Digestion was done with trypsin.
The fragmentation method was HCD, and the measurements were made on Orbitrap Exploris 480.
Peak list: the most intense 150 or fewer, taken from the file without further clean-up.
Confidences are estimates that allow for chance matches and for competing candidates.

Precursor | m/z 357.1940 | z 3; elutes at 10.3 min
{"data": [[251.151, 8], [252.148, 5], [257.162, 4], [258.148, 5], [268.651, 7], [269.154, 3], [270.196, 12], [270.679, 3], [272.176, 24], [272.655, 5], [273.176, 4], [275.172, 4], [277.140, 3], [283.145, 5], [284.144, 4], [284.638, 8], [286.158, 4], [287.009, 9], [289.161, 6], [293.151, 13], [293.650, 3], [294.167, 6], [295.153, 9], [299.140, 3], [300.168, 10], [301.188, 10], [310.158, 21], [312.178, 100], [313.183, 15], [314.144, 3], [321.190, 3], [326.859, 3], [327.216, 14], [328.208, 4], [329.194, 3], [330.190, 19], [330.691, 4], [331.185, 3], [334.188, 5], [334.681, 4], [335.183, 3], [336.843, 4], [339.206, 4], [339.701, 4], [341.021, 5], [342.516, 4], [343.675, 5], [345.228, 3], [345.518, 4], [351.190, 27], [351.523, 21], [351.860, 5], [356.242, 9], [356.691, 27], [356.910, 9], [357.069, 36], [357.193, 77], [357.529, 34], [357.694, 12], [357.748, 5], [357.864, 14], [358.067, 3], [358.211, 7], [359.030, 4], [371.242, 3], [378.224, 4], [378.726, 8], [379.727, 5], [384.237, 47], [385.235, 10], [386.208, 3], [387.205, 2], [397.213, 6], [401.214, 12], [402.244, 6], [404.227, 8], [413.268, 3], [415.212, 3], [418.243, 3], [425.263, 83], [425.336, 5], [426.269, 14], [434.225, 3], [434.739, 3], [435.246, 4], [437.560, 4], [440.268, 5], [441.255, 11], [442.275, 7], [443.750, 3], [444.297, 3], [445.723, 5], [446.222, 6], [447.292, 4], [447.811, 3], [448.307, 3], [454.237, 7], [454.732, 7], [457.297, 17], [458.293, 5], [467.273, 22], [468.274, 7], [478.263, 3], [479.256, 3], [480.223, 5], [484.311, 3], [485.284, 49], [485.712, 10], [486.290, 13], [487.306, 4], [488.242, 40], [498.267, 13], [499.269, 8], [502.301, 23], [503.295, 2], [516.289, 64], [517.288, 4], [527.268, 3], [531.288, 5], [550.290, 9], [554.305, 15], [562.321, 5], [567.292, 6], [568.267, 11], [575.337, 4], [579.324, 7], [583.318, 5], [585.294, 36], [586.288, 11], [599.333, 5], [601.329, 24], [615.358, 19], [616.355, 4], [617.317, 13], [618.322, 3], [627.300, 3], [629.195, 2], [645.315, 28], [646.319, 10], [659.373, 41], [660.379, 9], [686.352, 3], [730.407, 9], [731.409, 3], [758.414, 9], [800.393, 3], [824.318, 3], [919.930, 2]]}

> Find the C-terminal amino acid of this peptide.
Arginine [R].

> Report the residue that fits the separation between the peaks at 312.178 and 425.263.
Gap: 113.085 | Match: leucine or isoleucine (L/I) | Residue mass: 113.084

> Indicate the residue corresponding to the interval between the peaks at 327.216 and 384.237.
The spacing comes out at 57.021. That corresponds to glycine (G), residue mass 57.021.

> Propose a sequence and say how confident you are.
* RLGGTC(+57.02)LHR	99%

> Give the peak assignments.
b2 = 270.196, y4-17^2 = 284.638, y4^2 = 293.151, y4^2 iso1 = 293.650, y2-18 = 294.167, y2-17 = 295.153, y2 = 312.178, y2 iso1 = 313.183, b3 = 327.216, y5^2 = 343.675, precursor-18^3 = 351.190, precursor-18^3 iso1 = 351.523, precursor-18^3 iso2 = 351.860, a4 = 356.242, precursor^3 = 357.193, precursor^3 iso1 = 357.529, precursor^3 iso2 = 357.864, b4 = 384.237, y3 = 425.263, y3 iso1 = 426.269, b5-18 = 467.273, b5-18 iso1 = 468.274, b5 = 485.284, b5 iso1 = 486.290, y4-17 = 568.267, y4 = 585.294, a6 = 617.317, a6 iso1 = 618.322, b6-18 = 627.300, b6 = 645.315, b6 iso1 = 646.319, y7 = 800.393

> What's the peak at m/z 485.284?
The ion b5 accounts for m/z 485.284: the first 5 residues (RLGGT), charge 1+.

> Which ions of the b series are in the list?
b2, b3, b4, b5 and b6.

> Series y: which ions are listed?
y2, y3, y4, y5 and y7.

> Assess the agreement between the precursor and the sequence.
m/z calculated: 357.1943. Resulting error: -0.8 ppm.